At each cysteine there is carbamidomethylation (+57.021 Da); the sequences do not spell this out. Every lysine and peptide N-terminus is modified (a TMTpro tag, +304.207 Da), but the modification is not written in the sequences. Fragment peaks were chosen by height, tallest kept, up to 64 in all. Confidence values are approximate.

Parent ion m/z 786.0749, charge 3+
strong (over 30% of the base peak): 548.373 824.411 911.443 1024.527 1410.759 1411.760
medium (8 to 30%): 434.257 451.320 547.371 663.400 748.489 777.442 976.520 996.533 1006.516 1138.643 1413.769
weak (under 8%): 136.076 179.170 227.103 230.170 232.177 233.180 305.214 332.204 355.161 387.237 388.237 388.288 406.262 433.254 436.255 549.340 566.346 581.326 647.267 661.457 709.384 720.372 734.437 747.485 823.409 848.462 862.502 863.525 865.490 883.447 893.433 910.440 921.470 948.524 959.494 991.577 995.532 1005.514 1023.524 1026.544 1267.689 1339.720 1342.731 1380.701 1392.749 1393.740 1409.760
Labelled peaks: y1 (451.320), y2 (566.346), y3 (663.400), y3²⁺ (332.204), y4 (734.437), y6 (1026.544), y9 (1380.701), b1 (436.255), b2 (549.340), b5 (848.462), b6 (976.520), b6-NH3 (959.494), a6 (948.524), Imm-Y (136.076), cleaved tag (305.214)
Interpretation: MLNNAQPEQYEAPDK
How sure: highly likely
Molecular formula: C90[13C]14H164N22[15N]4O33S | Precursor error: +0.1 ppm | Explained intensity: 15% | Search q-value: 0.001 | Neutral mass: 2355.203 Da

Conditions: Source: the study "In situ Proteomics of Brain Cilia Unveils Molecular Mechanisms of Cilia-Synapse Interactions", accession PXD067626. The origin of the sample is Mus musculus. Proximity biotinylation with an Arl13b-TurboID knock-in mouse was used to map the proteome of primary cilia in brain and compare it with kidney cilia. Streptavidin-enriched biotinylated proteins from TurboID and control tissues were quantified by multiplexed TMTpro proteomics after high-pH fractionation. Sample conditions: extract: streptavidin-enriched biotinylated proteins; fraction: fraction 5. The digest was prepared with trypsin. Fragmentation: HCD.